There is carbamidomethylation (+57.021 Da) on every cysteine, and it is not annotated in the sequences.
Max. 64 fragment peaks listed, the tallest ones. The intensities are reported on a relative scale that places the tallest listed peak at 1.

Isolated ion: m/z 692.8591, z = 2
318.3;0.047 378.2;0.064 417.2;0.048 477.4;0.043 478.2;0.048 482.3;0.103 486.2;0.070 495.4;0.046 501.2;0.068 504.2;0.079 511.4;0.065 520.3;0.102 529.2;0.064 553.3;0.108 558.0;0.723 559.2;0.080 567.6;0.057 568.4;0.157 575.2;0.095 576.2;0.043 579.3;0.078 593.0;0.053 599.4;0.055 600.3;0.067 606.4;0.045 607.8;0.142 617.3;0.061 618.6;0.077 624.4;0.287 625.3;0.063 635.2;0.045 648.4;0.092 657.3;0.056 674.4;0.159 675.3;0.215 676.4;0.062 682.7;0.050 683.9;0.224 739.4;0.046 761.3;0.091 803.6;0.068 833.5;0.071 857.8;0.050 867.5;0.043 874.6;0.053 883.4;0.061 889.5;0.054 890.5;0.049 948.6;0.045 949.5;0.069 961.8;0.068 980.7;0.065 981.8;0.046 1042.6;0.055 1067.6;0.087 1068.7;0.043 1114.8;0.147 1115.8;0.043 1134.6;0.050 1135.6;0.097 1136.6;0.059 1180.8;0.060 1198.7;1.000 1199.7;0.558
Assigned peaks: y3 (318.3), b5 (511.4), b6-18 (606.4), b6 (624.4), b6 13C (625.3), b13^2 (648.4), precursor-18^2 (683.9), y8 (761.3), b9 (867.5), b10 (980.7), b10 13C (981.8), y11 (1042.6), b11 (1067.6), b11 13C (1068.7), b12 (1198.7), b12 13C (1199.7)
ID: VKDPALAGDLSMPA, 99%
Modified residues: none; Calculated monoisotopic mass: 1383.7068 Da; Precursor mass error: -2.3 ppm; Bond coverage: 8 of 13; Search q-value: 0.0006; Source protein: 5'-nucleotidase family protein (MXAN_2470, Q1D9I3); Specificity: one end was not made by the enzyme; Order not shown by the fragments: V1-D3, P4-A5, A7-D9

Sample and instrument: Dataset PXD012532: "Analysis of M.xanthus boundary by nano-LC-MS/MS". This one is from Myxococcus xanthus DK 1622. Experimental condition: strain: DK1622; material: colony cells from interaction zone; medium: CTT agar (1.5%); pairing: wild type with wild type (non-boundary); genotype: wild type. Cleaved with trypsin. Instrument: LTQ Orbitrap Velos (fragmentation by CID). Fragment m/z values are accurate only to about 0.5.